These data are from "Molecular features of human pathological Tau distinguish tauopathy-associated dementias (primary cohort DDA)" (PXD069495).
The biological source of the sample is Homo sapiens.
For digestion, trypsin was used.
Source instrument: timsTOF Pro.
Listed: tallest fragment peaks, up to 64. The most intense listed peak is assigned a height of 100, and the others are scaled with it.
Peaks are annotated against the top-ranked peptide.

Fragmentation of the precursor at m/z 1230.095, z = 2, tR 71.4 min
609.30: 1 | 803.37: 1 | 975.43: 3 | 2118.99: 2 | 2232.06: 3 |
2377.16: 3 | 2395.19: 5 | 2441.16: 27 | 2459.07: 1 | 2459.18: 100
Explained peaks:
609.30: y5
803.37: y7
975.43: y9
2118.99: y19
2232.06: y20
2459.18: prec
Candidate sequences:
  QVLGQM(+15.99)VIDEELLGDGHSYSPR (prob. 60%)